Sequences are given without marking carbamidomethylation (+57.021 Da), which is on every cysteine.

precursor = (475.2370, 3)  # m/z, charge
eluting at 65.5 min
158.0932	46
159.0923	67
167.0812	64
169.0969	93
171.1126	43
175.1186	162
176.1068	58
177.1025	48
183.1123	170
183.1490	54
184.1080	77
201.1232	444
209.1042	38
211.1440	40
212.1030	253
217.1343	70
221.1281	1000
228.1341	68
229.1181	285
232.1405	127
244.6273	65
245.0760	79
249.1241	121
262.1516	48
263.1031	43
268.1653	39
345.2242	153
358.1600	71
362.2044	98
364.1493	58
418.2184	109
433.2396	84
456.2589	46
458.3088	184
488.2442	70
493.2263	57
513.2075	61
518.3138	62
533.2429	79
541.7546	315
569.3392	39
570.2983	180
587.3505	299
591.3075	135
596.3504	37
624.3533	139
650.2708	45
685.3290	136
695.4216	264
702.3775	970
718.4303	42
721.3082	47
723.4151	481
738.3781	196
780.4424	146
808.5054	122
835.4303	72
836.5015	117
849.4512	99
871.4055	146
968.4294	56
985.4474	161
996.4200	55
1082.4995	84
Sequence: LDLPNWDHASQK
Chance of being right: 0.99
Mods: none
Calculated monoisotopic mass: 1422.6892 Da
Bond coverage: 8 of 11
Protein's organism: Cupriavidus metallidurans
Interpreted peaks: {"362.20": "y3", "433.24": "y4", "570.30": "y5", "685.33": "y6", "871.41": "y7", "985.45": "y8", "493.23": "y8(2+)", "1082.50": "y9", "541.75": "y9(2+)", "229.12": "b2", "968.43": "y8-NH3", "533.24": "y9-NH3(2+)", "201.12": "a2", "513.21": "internal PNWD", "650.27": "internal PNWDH", "721.31": "internal PNWDHA", "159.09": "imm W"}
Further peaks fit a co-eluting peptide: TFDELIGR (2+), giving y1 175.12, y2 232.14, b2 249.12, y3 345.22, b3 364.15, y4 458.31, y5 587.35, y6 702.38, y7 849.45

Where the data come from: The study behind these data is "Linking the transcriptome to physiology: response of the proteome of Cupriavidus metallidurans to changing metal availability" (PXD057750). The sample analysed here came from Cupriavidus metallidurans CH34. Sample conditions: medium: Tris-buffered mineral salt medium with sodium gluconate. Protease for the digest: trypsin. Which instrument and fragmentation? Orbitrap Exploris 480 and HCD.